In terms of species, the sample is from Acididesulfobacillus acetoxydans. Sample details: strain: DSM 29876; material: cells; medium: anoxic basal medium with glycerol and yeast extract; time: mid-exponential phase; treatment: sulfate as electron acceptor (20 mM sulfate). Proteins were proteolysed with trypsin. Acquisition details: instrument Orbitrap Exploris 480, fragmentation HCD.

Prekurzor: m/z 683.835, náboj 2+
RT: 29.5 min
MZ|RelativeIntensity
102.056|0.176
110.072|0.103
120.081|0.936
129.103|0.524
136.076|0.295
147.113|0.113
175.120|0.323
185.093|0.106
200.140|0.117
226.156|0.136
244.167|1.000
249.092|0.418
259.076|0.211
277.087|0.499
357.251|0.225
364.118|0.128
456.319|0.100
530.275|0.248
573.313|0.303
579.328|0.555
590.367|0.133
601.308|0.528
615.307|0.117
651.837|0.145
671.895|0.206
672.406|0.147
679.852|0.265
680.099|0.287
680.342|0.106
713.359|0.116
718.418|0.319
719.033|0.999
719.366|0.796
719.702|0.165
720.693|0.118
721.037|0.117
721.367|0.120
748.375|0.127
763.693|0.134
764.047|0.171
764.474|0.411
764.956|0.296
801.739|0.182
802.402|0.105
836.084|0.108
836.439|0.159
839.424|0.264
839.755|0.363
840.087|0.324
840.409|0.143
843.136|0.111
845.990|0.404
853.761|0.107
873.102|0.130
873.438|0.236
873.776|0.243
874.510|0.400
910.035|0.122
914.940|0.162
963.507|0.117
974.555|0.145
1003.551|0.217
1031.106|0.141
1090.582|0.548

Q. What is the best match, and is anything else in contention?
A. M[Oxidation]ESEGVFDVLPK [0.99]

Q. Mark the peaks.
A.
102.056  imm(E)
120.081  imm(F)
129.103  y1-H2O
147.113  y1
226.156  y2-H2O
244.167  y2
249.092  a2
259.076  b2-H2O
277.087  b2
357.251  y3
364.118  b3
456.319  y4
601.308  y11-H2O++
651.837  precursor-CH4SO++
718.418  y6
874.510  y8
1003.551  y9
1090.582  y10

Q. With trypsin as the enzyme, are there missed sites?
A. No, none.

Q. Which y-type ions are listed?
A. y1, y2, y3, y4, y6, y8, y9 and y10.